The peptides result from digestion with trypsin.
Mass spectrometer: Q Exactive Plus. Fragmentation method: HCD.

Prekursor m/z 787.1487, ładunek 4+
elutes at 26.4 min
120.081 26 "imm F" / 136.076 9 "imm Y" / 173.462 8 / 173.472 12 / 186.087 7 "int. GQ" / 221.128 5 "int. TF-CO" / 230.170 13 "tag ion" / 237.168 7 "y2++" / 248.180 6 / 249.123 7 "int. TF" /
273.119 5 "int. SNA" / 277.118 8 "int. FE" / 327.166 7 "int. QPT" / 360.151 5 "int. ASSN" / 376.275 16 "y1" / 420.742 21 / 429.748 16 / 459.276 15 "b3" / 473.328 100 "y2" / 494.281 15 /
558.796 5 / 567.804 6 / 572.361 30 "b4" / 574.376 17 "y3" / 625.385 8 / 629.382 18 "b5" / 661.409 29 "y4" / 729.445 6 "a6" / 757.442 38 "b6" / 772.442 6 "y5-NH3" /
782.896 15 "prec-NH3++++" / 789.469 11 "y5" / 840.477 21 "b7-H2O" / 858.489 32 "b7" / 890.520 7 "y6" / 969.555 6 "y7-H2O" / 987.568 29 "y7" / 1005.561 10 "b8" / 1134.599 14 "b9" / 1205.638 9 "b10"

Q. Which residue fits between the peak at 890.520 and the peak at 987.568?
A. Difference 97.048, in line with proline (P) (residue mass 97.053).

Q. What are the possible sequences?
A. {"[+229.1629]-GATIGQTFEASSNAYTSDQPTQSTPK[+229.1629]": "99%"}

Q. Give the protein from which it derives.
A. Putative ubiquitin binding protein (CTHT_0004050, G0RZS8, Chaetomium thermophilum), residues 472 to 497.

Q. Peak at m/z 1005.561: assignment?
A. The peak at m/z 1005.561 is the ion b8, which here means the first 8 residues (GATIGQTF), charge 1+.

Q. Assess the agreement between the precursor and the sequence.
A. Error +1.3 ppm vs. calculated m/z 787.1477.

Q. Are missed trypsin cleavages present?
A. Missed cleavages: none.